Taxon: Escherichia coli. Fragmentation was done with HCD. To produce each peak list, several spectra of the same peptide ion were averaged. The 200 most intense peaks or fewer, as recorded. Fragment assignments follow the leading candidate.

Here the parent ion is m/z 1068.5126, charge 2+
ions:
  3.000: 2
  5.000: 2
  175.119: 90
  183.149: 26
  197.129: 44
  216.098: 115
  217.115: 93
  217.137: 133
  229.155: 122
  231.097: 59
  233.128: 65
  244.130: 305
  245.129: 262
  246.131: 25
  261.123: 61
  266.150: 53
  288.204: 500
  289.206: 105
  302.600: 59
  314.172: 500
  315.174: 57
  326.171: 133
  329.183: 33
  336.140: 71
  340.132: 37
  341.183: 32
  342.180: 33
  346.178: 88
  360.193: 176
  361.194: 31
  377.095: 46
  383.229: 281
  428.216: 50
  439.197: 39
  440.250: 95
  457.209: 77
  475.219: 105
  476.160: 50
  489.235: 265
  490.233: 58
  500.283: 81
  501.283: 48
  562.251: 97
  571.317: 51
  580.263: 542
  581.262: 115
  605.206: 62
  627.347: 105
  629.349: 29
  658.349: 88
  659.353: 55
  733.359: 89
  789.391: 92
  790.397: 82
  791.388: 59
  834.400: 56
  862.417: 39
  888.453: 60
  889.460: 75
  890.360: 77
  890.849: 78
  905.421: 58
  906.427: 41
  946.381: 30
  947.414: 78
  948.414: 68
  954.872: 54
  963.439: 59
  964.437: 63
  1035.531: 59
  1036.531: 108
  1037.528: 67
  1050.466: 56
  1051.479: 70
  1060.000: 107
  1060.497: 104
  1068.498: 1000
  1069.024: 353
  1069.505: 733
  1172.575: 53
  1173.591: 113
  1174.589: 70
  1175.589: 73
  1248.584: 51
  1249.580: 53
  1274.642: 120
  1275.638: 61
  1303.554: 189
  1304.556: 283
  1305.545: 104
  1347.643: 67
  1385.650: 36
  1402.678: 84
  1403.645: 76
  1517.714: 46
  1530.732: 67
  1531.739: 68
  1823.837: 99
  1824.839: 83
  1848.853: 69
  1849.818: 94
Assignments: 175.12 -> y1; 216.10 -> b2; 288.20 -> y2; 289.21 -> y2 M+1; 326.17 -> internal PDI; 329.18 -> b3; 342.18 -> internal NLN; 500.28 -> y4; 501.28 -> y4 M+1; 571.32 -> y5; 658.35 -> y6; 659.35 -> y6 M+1; 789.39 -> y7; 790.40 -> y7 M+1; 791.39 -> y7 M+2; 888.45 -> y8; 947.41 -> b8-NH3; 948.41 -> b8-NH3 M+1; 964.44 -> b8; 1035.53 -> y9; 1060.00 -> precursor-NH3 2+; 1060.50 -> precursor-NH3 2+ M+1; 1172.58 -> y10; 1248.58 -> b10; 1249.58 -> b10 M+1; 1347.64 -> b11; 1385.65 -> y12-NH3; 1402.68 -> y12; 1530.73 -> y13; 1531.74 -> y13 M+1; 1848.85 -> b16
Proposed sequence: TNLNYQQ(deam)THFVMSAPDIR - moderate, 70% or TNLN(deam)YQQTHFVMSAPDIR - very low, 25%
Same sequence; the site is what is uncertain.
From protein: Probable GTP-binding protein EngB (engB, P0A6P7)